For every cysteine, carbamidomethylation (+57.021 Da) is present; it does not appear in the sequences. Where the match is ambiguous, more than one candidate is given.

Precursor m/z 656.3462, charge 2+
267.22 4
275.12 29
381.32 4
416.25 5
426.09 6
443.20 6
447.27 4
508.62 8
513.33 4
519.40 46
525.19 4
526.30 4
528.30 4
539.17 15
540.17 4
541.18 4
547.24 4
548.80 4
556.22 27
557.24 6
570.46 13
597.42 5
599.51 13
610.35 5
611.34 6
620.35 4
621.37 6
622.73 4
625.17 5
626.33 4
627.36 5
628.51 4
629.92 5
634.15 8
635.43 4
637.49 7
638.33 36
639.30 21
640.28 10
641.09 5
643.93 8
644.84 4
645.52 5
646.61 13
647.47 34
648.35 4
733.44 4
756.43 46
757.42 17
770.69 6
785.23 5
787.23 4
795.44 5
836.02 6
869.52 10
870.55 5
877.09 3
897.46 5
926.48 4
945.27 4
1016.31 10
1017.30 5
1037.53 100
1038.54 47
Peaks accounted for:
447.27 y4
756.43 y7
869.52 y8
1037.53 y10
519.40 y10++
599.51 y11++
275.12 b2
443.20 b4
556.22 b5
426.09 b4-NH3
539.17 b5-NH3
638.33 b6-NH3
528.30 a5
627.36 a6
647.47 p-H2O++
540.17 b5-NH3 isotope
557.24 b5 isotope
757.42 y7 isotope
870.55 y8 isotope
1038.54 y10 isotope
First choice: NCPAIVPLSGQR (very likely)
PTMs: only the fixed ones | Molecular formula: C55H94N18O17S | Mass error: +1.0 ppm | Intensity explained: 64% | Residues whose order the peaks leave open: P3-A4, V6-L8, S9-R12

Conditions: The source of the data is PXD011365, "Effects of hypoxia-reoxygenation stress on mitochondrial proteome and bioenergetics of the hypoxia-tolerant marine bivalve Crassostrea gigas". In terms of species, the sample is from Magallana gigas. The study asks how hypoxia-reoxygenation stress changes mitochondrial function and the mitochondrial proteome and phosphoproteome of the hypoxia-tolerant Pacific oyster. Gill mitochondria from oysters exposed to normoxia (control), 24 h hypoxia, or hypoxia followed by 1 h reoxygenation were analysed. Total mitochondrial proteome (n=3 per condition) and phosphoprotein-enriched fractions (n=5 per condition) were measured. Recorded for this sample: material: gill mitochondria; extract: phosphoprotein-enriched mitochondrial proteins. Proteins were cut into peptides with trypsin. Fragment tolerance: 0.5 m/z.